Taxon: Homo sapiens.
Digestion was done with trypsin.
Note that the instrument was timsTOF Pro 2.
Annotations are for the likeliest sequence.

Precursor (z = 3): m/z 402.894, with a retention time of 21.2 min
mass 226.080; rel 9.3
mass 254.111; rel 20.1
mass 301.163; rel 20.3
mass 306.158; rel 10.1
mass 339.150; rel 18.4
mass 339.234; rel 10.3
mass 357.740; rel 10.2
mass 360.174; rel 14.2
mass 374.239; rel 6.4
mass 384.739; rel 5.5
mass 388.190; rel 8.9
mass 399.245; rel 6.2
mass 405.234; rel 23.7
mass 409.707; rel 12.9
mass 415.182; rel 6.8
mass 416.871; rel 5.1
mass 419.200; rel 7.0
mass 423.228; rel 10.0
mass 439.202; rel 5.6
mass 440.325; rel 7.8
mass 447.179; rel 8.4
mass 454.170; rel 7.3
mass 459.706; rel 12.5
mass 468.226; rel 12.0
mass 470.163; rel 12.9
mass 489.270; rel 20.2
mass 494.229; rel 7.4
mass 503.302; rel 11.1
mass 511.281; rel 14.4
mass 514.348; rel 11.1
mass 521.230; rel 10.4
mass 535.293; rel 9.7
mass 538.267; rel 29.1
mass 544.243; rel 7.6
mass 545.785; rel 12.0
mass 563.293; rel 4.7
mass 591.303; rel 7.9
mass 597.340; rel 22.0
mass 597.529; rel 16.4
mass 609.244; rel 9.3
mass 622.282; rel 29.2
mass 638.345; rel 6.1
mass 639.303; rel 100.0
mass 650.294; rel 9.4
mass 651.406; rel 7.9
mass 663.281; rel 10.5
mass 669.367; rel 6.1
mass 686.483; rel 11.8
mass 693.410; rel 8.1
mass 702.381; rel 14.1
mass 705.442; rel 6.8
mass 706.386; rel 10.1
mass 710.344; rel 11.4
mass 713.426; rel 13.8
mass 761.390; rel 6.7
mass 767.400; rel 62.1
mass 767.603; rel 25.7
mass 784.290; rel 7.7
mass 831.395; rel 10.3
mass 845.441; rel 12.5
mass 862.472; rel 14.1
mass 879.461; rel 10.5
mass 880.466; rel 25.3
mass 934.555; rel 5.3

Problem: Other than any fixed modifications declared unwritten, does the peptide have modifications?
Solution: No.

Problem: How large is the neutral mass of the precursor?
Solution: 1205.660 Da, i.e. (m/z − 1.00728) × 3.

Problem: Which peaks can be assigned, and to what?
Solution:
639.303 → y5
767.400 → y6
622.282 → y5-NH3
538.267 → y4
880.466 → y7
489.270 → y8^2+
862.472 → y7-H2O
521.230 → y4-NH3
339.234 → internal PLK
423.228 → y3
651.406 → b6-H2O

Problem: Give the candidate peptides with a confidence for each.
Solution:
1) KTPLKTDTFR - 0.95

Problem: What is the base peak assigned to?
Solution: For m/z 639.303, the assignment is y5: the last 5 residues (TDTFR), charge 1+.

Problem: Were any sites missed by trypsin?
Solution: 2 missed, following K1 and K5.

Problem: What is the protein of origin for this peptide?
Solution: Transforming acidic coiled-coil-containing protein 2 (TACC2, O95359), residues 2423 to 2432.